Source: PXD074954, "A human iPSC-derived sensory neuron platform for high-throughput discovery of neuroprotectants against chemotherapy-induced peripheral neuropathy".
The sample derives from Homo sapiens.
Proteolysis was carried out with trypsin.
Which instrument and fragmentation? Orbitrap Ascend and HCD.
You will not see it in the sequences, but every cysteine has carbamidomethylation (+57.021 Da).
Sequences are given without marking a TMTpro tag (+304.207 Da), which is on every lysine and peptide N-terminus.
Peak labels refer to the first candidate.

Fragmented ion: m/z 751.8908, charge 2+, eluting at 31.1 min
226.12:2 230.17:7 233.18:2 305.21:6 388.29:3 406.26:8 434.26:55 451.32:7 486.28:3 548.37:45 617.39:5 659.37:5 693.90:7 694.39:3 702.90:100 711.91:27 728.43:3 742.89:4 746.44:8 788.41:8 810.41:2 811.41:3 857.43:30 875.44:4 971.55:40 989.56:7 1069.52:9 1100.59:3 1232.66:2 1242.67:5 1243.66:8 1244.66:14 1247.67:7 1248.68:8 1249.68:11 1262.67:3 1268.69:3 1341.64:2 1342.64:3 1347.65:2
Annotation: internal PQ at 226.12; tag ion at 305.21; a1 at 406.26; b1 at 434.26; y1 at 451.32; y6-H3PO4++ at 486.28; y2 at 548.37; y3-H3PO4 at 617.39; b3 at 659.37; precursor-H3PO4++ at 702.90; precursor-H2O++ at 742.89; y4-H3PO4 at 746.44; b4 at 788.41; b5-H3PO4 at 857.43; y6-H3PO4 at 971.55; y6 at 1069.52
Candidate: EPQES[+79.9663]PK
Confidence: 99%
Calculated monoisotopic mass: 1501.7675 Da; Precursor error: -0.3 ppm; Matched intensity: 71%; Source protein: Junctional cadherin 5-associated protein (JCAD, Q9P266); Protein's organism: Homo sapiens; Precursor neutral mass: 1501.767 Da